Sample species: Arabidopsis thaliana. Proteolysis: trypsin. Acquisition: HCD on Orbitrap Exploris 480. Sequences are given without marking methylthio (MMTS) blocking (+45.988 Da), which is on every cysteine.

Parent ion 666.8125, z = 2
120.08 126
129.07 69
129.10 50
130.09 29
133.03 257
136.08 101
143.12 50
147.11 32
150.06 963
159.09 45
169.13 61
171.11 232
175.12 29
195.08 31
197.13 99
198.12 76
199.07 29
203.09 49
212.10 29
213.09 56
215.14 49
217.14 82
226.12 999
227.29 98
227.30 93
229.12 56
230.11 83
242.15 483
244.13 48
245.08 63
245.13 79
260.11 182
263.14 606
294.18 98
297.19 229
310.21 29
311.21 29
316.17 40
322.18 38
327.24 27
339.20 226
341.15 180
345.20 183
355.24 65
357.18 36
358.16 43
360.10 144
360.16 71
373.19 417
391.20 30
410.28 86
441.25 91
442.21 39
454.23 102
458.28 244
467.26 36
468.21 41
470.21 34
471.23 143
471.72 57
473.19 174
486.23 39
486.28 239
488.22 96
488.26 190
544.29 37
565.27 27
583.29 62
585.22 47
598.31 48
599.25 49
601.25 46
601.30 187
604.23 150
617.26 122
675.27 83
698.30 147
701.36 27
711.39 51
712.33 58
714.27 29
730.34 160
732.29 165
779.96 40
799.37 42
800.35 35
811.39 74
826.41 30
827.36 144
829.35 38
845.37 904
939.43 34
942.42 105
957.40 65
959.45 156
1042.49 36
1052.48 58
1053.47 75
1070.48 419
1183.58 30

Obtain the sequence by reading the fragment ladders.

The precursor, m/z 666.8125 with charge state 2+, has neutral mass 1331.610 Da.

y series from the C-terminal end, starting value H2O + H+ (19.018):
y1 150.06: +131.04 = M
y2 263.14: +113.08 = L/I
y3 391.20: +128.06 = Q
y4 488.26: +97.06 = P
Delta (MH+ - last y): 844.36 = a gap of unknown composition

b ladder as read from the N-terminus, with a proton (1.007) as the base:
b2 171.11: +170.10 = tentatively A + V, or G + L/I, order unknown
b3 242.15: +71.04 = A
b4 373.19: +131.04 = M
b5 486.28: +113.09 = L/I
b6 601.30: +115.02 = D
b7 730.34: +129.04 = E
b8 845.37: +115.03 = D
b9 942.42: +97.05 = P
b10 1070.48: +128.06 = Q
b11 1183.58: +113.10 = L/I
From the last b ion to the whole peptide (MH+, less water): 131.03 = M

These singly charged ions give only part of the sequence: <gap 170.10>AMLDEDPQLM. L stands for leucine or isoleucine, which have the same mass.

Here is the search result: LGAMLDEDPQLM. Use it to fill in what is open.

170.10 = LG (calculated 170.106)
Its calculated mass is 1331.610 Da, and the precursor gives 1331.610.

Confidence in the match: 0.99
Peaks accounted for: 150.06 is y1, 263.14 is y2, 391.20 is y3, 488.26 is y4, 171.11 is b2, 242.15 is b3, 373.19 is b4, 486.28 is b5, 601.30 is b6, 730.34 is b7, 845.37 is b8, 942.42 is b9, 1070.48 is b10, 1183.58 is b11, 245.13 is y2-H2O, 471.23 is y4-NH3, 829.35 is y7-H2O, 583.29 is b6-H2O, 712.33 is b7-H2O, 827.36 is b8-H2O, 1052.48 is b10-H2O, 1053.47 is b10-NH3, 143.12 is a2, 345.20 is a4, 458.28 is a5, 1042.49 is a10, 129.07 is int. GA, 198.12 is int. PQ-CO, 203.09 is int. AM, 213.09 is int. DP, 226.12 is int. PQ, 229.12 is int. LD, 245.08 is int. DE, 260.11 is int. GAM, 316.17 is int. AML, 339.20 is int. PQL, 341.15 is int. DPQ, 358.16 is int. LDE, 360.10 is int. DED, 360.16 is int. MLD, 454.23 is int. DPQL, 473.19 is int. LDED